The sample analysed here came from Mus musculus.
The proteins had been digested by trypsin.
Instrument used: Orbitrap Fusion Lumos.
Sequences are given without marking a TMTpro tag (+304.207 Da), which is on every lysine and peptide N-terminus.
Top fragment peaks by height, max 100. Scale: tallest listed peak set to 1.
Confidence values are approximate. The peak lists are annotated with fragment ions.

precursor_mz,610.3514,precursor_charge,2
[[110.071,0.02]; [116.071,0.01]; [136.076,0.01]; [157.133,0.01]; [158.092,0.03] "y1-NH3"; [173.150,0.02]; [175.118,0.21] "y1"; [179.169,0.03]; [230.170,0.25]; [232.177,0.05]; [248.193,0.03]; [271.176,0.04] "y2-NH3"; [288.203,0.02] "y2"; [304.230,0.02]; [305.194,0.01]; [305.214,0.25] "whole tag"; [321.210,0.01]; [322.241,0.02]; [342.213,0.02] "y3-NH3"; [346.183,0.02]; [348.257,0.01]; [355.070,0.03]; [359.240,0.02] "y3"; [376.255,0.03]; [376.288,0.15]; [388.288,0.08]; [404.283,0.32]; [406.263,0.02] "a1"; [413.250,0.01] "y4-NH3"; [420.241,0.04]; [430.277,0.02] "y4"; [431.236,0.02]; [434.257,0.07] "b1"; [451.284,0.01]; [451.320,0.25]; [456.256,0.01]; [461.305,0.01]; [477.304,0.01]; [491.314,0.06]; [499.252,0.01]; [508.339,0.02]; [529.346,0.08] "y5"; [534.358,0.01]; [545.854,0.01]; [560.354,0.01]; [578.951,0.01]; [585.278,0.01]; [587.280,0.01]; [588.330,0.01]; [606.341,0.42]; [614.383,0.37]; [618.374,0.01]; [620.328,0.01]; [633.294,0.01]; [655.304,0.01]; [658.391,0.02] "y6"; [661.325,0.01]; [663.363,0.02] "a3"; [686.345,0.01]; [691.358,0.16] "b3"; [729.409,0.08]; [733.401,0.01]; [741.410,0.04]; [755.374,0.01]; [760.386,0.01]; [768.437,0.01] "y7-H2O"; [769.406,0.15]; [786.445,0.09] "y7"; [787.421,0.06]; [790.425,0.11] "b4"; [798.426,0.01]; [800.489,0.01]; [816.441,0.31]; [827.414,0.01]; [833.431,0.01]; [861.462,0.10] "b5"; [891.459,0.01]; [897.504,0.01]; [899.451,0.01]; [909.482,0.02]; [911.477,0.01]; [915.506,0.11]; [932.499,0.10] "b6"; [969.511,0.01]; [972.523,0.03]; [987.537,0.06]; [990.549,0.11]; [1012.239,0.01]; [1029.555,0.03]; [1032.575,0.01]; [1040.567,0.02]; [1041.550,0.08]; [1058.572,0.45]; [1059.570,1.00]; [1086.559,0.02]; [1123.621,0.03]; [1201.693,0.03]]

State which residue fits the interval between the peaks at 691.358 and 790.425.
Subtraction gives 99.067, which matches the residue mass of valine (V) (99.068).

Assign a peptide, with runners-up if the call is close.
EQEVAALR [0.99]

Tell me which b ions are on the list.
b1, b3, b4, b5 and b6.

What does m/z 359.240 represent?
The peak at m/z 359.240 comes from y3, that is, the last 3 residues (ALR), charge 1+.

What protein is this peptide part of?
Leucine zipper putative tumor suppressor 3 (Lzts3, A2AHG0), residues 359 to 366.